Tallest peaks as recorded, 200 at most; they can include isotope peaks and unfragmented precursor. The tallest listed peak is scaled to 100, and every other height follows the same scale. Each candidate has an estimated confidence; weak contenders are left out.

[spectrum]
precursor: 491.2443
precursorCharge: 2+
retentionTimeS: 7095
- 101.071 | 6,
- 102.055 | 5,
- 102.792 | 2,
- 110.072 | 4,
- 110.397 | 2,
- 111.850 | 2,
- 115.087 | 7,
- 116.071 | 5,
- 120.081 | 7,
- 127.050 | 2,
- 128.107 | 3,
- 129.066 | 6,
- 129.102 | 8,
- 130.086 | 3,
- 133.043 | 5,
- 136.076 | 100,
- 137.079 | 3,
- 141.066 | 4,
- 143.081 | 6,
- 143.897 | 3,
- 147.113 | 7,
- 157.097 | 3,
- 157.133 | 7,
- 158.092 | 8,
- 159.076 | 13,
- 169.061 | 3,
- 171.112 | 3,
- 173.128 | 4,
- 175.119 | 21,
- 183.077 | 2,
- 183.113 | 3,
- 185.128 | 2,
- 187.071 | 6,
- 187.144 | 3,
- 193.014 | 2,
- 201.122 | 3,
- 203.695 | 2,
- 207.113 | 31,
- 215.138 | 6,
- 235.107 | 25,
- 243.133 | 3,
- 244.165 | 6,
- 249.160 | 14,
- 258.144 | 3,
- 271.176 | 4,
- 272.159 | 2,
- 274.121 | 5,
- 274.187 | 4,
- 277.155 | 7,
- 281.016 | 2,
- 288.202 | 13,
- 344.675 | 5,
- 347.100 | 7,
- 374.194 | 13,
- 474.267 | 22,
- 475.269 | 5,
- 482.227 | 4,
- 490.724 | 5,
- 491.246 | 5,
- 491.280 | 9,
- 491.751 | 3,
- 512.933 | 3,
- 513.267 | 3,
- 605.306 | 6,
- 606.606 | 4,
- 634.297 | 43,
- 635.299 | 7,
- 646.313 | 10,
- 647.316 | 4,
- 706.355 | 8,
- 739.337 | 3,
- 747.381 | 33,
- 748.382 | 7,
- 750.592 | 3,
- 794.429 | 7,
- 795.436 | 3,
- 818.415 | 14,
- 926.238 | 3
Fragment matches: Imm-E (102.055); Imm-C(cam) (133.043); Imm-Y (136.076); Imm-Y iso1 (137.079); internal-AI-CO (157.133); y1-NH3+ (158.092); internal-GE-CO (159.076); internal-GE-H2O (169.061); y1+ (175.119); internal-AI (185.128); internal-GE (187.071); a2+ (207.113); internal-EI-CO (215.138); b2+ (235.107); internal-EI (243.133); y2-NH3+ (271.176); internal-IC(cam) (274.121); y2+ (288.202); internal-C(cam)GE (347.100); y6++ (374.194); y4+ (474.267); y4+ iso1 (475.269); p++ (491.246); p++ iso1 (491.751); y5+ (634.297); y5+ iso1 (635.299); y6+ (747.381); y6+ iso1 (748.382); y7+ (818.415)
Assignment: YAIC(cam)GEIR (0.99)
Elemental formula: C42H68N12O13S | Calculated monoisotopic mass: 980.4750 Da | Share of listed intensity explained: 65% | Cleavages seen: 6 of 7 | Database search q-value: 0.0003 | Residues the ladder does not order: G5-E6

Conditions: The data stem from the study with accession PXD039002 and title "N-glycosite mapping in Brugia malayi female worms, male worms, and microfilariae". Organism of origin: Brugia malayi. Sample details: material: whole worms; time: adult male; treatment: PNGase F deglycosylation in 18O water; extract: total tryptic peptides (no enrichment). Cleaved with trypsin. Acquired on Q Exactive.